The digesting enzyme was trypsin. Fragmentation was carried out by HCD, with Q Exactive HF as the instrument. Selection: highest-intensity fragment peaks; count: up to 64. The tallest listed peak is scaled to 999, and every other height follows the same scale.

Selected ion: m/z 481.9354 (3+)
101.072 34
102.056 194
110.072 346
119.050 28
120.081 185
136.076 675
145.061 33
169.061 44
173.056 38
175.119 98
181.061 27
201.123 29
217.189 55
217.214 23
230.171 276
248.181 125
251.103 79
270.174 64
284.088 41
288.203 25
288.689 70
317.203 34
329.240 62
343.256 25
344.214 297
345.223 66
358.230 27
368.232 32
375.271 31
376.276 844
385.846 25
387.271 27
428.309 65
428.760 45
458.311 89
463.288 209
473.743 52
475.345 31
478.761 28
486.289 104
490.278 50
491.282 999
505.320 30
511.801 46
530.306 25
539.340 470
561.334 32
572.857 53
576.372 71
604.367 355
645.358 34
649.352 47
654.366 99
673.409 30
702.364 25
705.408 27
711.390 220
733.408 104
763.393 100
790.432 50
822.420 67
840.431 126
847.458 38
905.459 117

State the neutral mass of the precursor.
Multiplying (m/z − 1.00728) by 3 gives a neutral mass of 1442.784 Da.

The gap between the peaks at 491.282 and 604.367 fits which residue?
Delta = 113.085; match: leucine or isoleucine (L/I) (residue mass 113.084).

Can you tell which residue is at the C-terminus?
Lysine (K)

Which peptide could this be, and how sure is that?
[TMT6plex]-NFIEGDYK[TMT6plex] (almost certain, 99%)

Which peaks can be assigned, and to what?
102.056	immonium E
120.081	immonium F
136.076	immonium Y
145.061	int GD-CO
173.056	int GD
230.171	intact tag
270.174	y2++
344.214	b1+
376.276	y1+
463.288	a2+
491.282	b2+
539.340	y2+
576.372	a3+
604.367	b3+
654.366	y3+
711.390	y4+
733.408	b4+
790.432	b5+
822.420	y5-H2O+
840.431	y5+
905.459	b6+

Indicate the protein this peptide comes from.
Endophilin-B1 (Sh3glb1, Q6AYE2), residues 149 to 156 (other genes whose proteins hold it: 1).

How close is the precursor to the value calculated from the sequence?
Theory gives m/z 481.9343; the error is then +2.2 ppm.

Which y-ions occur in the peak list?
y1, y2, y3, y4 and y5.